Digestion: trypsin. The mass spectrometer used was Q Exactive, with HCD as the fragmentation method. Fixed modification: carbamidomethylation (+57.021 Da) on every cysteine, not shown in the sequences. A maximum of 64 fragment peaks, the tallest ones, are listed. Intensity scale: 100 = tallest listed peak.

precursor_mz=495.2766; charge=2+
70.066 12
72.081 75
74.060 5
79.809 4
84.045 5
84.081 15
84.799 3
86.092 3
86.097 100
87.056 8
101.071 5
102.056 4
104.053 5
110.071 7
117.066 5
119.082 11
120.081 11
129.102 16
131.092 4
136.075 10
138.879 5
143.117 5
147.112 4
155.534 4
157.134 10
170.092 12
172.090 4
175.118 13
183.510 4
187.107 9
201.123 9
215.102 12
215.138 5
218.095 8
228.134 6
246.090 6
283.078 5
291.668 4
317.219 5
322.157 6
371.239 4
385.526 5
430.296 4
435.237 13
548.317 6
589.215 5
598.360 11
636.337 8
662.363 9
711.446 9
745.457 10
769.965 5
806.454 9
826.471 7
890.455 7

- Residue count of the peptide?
  The peptide is 8 residues long.

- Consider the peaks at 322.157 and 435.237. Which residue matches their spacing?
  Between the peaks lies a gap of 113.080, matching leucine or isoleucine (L/I), for which the residue mass is 113.084.

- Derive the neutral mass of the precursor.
  The m/z less the proton mass (1.00728), all multiplied by 2, is 988.539 Da.

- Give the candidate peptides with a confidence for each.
  VDLNILM(ox)R
Confidence in the match: very high

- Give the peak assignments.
  175.118 is y1; 322.157 is y2; 435.237 is y3; 548.317 is y4; 662.363 is y5; 215.102 is b2; 371.239 is y3-CH4SO; 711.446 is y6-CH4SO; 826.471 is y7-CH4SO; 187.107 is a2; 228.134 is int LN; 72.081 is immonium V; 86.097 is immonium L/I; 87.056 is immonium N; 104.053 is immonium M

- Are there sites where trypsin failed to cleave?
  No, none.

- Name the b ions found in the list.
  b2.

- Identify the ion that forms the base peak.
  m/z 86.097 is assigned as immonium L/I, that is, the immonium ion of leucine or isoleucine.